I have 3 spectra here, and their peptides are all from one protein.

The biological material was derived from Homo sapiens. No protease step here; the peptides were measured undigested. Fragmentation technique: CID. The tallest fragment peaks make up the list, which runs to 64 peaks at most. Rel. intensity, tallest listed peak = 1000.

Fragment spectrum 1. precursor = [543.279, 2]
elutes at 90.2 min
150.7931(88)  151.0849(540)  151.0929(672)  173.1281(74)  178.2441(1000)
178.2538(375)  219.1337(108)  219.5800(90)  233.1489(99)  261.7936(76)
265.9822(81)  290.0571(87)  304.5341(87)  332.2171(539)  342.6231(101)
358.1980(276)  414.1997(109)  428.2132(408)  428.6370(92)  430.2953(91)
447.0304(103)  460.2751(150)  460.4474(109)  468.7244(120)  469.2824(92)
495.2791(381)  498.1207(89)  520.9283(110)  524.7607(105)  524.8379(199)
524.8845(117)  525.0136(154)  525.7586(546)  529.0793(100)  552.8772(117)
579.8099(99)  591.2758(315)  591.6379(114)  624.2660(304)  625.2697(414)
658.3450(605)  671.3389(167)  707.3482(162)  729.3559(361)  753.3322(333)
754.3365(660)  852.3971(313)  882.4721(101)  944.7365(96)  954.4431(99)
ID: GELQYYLSL
Confidence: secure
Lower-ranked matches: none
What each peak is:
219.1337	y2
332.2171	y3
428.2132	b4
495.2791	y4
591.2758	b5
658.3450	y5
754.3365	b6
954.4431	b8

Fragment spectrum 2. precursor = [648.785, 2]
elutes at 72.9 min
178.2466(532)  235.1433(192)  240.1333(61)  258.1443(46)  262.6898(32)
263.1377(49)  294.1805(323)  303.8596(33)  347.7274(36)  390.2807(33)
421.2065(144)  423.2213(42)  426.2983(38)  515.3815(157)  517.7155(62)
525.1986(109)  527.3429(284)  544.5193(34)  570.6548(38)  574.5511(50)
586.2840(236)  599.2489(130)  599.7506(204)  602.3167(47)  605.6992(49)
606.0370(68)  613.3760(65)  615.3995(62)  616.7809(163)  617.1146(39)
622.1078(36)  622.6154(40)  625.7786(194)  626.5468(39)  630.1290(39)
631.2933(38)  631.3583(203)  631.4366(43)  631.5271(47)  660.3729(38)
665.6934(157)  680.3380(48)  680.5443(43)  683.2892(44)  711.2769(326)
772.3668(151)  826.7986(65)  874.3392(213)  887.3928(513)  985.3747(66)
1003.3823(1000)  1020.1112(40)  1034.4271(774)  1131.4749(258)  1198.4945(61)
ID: VYM[+15.9949]DWYEKF
Confidence: secure
Lower-ranked matches: none
What each peak is:
235.1433	a2
240.1333	internal EK-H2O
258.1443	internal EK
263.1377	b2
294.1805	y2
421.2065	internal YEK
423.2213	y3
517.7155	y7^2
525.1986	b4
586.2840	y4
599.2489	y8^2
616.7809	parent-CH4SO^2
711.2769	b5
772.3668	y5
874.3392	b6
887.3928	y6
985.3747	b7-H2O
1003.3823	b7
1034.4271	y7
1131.4749	b8

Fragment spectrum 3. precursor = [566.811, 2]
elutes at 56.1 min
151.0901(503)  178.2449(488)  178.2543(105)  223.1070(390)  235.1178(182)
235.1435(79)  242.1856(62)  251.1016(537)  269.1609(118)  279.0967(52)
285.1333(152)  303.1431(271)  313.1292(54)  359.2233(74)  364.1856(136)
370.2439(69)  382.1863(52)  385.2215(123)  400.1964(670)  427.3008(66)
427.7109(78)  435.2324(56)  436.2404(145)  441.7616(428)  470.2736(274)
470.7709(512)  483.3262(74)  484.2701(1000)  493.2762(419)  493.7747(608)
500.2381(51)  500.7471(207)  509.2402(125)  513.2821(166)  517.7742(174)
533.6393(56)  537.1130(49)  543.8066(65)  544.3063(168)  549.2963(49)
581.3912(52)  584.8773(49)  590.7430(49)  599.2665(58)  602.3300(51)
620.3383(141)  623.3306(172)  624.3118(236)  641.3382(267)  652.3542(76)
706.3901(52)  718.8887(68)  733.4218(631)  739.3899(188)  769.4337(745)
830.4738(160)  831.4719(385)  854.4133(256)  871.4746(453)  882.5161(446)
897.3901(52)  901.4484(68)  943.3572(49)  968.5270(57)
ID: SYLKQLPHF
Confidence: secure
Lower-ranked matches: none
What each peak is:
223.1070	a2
235.1178	internal PH
242.1856	internal LK
251.1016	b2
285.1333	y2-H2O
303.1431	y2
364.1856	b3
370.2439	internal LKQ
382.1863	y3-H2O
385.2215	y6^2
400.1964	y3
441.7616	y7^2
483.3262	internal LKQL
484.2701	b8^2
513.2821	y4
602.3300	b5-H2O
620.3383	b5
624.3118	y5-NH3
641.3382	y5
733.4218	b6
769.4337	y6
830.4738	b7
882.5161	y7

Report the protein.
U5 small nuclear ribonucleoprotein 200 kDa helicase (SNRNP200, O75643).